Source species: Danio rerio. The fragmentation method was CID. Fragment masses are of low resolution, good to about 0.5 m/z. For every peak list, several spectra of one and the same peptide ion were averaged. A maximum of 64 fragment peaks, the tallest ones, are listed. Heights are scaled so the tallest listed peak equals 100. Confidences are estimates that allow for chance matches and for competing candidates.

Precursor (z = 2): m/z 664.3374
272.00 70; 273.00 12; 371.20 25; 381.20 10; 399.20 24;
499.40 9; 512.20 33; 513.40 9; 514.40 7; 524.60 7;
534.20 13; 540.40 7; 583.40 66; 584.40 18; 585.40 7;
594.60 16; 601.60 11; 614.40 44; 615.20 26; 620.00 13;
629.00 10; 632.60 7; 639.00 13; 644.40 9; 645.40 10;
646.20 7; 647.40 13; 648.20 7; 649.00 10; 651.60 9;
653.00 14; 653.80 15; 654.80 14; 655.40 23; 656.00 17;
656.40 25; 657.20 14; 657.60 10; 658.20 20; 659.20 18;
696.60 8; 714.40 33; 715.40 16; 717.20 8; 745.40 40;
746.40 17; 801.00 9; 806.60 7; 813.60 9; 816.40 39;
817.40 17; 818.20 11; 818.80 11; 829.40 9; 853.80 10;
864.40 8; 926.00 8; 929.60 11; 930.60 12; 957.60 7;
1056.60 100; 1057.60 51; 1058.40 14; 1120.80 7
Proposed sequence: Q[Gln->pyro-Glu]STVLAMDQVPR
Confidence: 0.99
Modified residues: cyclisation to pyroglutamate on Q1
Chemical formula: C56H94N16O19S
Intensity explained: 58%
Peak assignments:
272.00 → y2 or a3
371.20 → y3 or a4
381.20 → b4-H2O
399.20 → b4
499.40 → y4
512.20 → b5
583.40 → b6
584.40 → b6 M+1
614.40 → y5
655.40 → parent-H2O²⁺
696.60 → b7-H2O
714.40 → b7
715.40 → b7 M+1
745.40 → y6
746.40 → y6 M+1
816.40 → y7
817.40 → y7 M+1
829.40 → b8
929.60 → y8
957.60 → b9
1056.60 → b10
1057.60 → b10 M+1